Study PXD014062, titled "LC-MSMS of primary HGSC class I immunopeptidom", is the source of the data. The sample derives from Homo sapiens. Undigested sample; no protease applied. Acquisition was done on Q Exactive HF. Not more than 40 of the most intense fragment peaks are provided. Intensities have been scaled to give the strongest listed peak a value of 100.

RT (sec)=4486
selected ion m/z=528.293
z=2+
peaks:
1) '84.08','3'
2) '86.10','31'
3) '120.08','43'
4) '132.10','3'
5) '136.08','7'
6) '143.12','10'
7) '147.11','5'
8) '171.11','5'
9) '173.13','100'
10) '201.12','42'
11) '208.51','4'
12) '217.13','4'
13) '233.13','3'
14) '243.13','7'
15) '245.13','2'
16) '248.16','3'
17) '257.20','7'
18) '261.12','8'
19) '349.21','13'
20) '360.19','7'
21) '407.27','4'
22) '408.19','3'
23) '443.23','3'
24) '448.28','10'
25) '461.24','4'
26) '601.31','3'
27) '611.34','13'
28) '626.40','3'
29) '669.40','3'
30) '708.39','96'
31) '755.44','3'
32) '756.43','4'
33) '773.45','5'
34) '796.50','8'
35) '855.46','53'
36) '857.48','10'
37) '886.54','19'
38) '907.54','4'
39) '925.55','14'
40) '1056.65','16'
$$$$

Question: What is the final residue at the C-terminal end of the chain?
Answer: Lysine, written K.

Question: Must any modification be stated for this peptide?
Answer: No, none.

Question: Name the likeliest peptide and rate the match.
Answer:
* SIFPYVTTK, 0.99

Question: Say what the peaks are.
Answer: 84.08 imm K-17 | 86.10 imm L/I | 120.08 imm F | 136.08 imm Y | 147.11 y1 | 173.13 a2 | 201.12 b2 | 217.13 int FP-28 | 233.13 int PY-28 | 245.13 int FP | 248.16 y2 | 261.12 int PY | 349.21 y3 | 360.19 int PYV | 408.19 int FPY | 448.28 y4 | 461.24 int PYVT | 611.34 y5 | 708.39 y6 | 855.46 y7

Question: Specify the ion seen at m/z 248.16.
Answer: Peak m/z 248.16 -> y2: the last 2 residues (TK), charge 1+.